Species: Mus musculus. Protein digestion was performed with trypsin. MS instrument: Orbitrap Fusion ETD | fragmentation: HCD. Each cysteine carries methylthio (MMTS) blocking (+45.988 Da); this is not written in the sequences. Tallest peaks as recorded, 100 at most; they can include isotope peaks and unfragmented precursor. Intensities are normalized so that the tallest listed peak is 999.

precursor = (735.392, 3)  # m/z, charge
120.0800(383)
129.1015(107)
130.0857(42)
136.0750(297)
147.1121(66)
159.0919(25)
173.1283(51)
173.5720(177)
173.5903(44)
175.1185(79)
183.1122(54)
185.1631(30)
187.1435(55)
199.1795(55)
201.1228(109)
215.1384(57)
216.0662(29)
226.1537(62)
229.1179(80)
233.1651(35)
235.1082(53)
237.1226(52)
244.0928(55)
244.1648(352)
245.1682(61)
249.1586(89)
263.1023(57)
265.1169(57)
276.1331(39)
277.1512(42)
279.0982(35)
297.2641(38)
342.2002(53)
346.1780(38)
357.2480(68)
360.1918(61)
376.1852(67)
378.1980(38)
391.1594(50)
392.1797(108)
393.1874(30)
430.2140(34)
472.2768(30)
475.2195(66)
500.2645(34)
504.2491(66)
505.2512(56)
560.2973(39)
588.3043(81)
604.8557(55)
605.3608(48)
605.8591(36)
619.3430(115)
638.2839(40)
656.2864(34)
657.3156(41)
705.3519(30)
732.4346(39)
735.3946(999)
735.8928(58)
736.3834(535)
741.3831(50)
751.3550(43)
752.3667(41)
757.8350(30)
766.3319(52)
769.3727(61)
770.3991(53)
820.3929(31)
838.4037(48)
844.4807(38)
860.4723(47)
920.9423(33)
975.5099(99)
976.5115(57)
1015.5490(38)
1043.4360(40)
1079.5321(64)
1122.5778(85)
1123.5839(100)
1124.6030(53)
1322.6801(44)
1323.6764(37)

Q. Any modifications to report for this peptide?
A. Negative.

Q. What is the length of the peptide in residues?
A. 18 amino acid residues.

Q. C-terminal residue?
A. K = lysine.

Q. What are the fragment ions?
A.
- 147.1121: y1 +K
- 244.1648: y2 +P
- 357.2480: y3 +I
- 472.2768: y4 +D
- 619.3430: y5 +F
- 975.5099: y8 +DQL
- 1122.5778: y9 +F
- 229.1179: b2 +LD
- 392.1797: b3 +Y
- 769.3727: b6 +ITY
- 129.1015: y1-18
- 130.0857: y1-17
- 226.1537: y2-18
- 588.3043: b5-18
- 201.1228: a2
- 741.3831: a6
- 187.1435: internal-IT-28
- 215.1384: internal-IT
- 235.1082: internal-FD-28
- 237.1226: internal-TY-28
- 244.0928: internal-DQ
- 249.1586: internal-YI-28
- 263.1023: internal-FD
- 265.1169: internal-TY
- 277.1512: internal-YI
- 279.0982: internal-DY
- 360.1918: internal-YIT-18
- 376.1852: internal-IFD
- 378.1980: internal-YIT
- 391.1594: internal-FDQ
- 120.0800: imm. F
- 136.0750: imm. Y
- 245.1682: y2 isotope
- 976.5115: y8 isotope
- 1123.5839: y9 isotope

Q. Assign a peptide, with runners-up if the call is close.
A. LDYITYLSIFDQLFDIPK (confidence 99%)